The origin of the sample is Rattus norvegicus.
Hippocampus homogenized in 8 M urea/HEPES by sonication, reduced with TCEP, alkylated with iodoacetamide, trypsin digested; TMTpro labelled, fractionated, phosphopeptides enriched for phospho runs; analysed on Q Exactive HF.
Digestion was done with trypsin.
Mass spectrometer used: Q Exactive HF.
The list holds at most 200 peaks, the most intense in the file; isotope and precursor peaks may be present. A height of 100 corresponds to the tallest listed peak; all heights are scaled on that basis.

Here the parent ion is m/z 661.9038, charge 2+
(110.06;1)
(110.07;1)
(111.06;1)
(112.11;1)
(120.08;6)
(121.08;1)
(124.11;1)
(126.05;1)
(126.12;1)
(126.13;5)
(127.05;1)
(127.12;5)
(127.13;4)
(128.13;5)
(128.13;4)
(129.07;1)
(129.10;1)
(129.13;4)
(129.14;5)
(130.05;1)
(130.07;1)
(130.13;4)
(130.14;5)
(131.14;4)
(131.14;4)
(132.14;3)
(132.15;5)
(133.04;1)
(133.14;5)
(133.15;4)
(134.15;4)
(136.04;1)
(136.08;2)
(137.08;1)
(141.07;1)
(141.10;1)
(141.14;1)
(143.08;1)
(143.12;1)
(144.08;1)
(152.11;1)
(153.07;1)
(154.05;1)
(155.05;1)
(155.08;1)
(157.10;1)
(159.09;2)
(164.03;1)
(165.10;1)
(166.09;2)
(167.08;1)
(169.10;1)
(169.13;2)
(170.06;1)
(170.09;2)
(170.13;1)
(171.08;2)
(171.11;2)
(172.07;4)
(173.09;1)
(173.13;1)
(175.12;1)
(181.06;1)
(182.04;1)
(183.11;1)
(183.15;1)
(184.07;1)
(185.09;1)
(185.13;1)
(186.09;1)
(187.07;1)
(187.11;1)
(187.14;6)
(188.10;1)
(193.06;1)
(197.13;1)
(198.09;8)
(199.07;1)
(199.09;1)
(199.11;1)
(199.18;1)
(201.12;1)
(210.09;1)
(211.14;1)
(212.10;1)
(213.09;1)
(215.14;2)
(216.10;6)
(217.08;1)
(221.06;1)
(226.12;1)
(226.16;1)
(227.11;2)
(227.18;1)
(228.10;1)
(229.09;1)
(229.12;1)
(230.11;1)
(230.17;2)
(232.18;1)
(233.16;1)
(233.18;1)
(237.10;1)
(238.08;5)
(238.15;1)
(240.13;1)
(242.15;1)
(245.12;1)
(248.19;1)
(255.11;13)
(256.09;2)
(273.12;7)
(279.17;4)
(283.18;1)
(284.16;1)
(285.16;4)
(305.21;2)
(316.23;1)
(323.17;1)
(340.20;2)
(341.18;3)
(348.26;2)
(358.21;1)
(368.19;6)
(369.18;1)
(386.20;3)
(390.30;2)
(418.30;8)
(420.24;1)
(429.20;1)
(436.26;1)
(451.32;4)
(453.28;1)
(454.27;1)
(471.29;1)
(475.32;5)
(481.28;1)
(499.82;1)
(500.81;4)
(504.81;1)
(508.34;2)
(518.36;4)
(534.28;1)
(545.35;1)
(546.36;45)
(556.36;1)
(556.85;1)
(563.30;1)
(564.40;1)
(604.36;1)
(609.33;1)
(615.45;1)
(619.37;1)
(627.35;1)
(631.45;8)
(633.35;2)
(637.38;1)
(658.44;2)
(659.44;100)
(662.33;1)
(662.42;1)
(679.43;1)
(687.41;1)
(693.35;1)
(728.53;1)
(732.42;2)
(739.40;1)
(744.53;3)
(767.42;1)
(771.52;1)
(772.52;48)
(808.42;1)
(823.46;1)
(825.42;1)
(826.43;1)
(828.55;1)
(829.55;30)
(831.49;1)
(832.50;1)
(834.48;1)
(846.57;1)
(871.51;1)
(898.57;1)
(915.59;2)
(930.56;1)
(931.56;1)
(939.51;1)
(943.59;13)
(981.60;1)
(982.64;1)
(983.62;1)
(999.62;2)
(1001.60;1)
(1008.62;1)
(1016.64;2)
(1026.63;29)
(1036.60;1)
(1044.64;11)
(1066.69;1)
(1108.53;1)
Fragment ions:
- 659.44: b4
- 772.52: b5
- 546.36: b3
- 829.55: b6
- 1026.63: b8-H2O
- 255.11: GNT-H2O internal
- 943.59: b7
- 1044.64: b8
- 198.09: NT-H2O internal
- 418.30: b1
- 631.45: a4
- 273.12: GNT internal
- 216.10: NT internal
- 120.08: immonium F
- 187.14: TI-CO internal
- 128.13: reporter ion
- 475.32: b2
- 133.14: reporter ion
- 126.13: reporter ion
- 130.14: reporter ion
- 132.15: reporter ion
- 127.12: reporter ion
- 129.14: reporter ion
- 131.14: reporter ion
- 134.15: reporter ion
- 518.36: a3
- 131.14: reporter ion
- 127.13: reporter ion
- 133.15: reporter ion
- 128.13: reporter ion
- 285.16: LGN internal
- 129.13: reporter ion
- 172.07: GN internal
- 130.13: reporter ion
- 279.17: y2
- 132.14: reporter ion
- 386.20: LGNT internal
- 744.53: a5
- 215.14: TI internal
- 305.21: intact tag
- 915.59: a7
- 171.11: LG internal
- 390.30: a1
- 166.09: y1
- 1016.64: a8
- 197.13: TI-H2O internal
- 188.10: NT-CO internal
- 143.12: LG-CO internal
- 199.18: IL-CO internal
- 227.18: IL internal
- 144.08: GN-CO internal
- 242.15: GAI internal
- 129.07: GA internal
- 121.08: immonium F M+1
- 126.12: reporter ion
- 185.13: AI internal
- 199.09: NT-H2O internal M+1
What it could be:
1. [TMTpro]-LGAILGNTIF, firm, 99%
Elemental formula: C56[13C]7H104N12[15N]2O16; Monoisotopic mass: 1321.7930 Da; Precursor mass error: +0.0 ppm; Matched intensity: 80%; Bonds covered: 9 of 9; From protein: Synaptic vesicle glycoprotein 2B (Sv2b, Q63564); Location: 636-645; Organism: Rattus norvegicus; Measured neutral mass: 1321.793 Da; Order taken from the database: none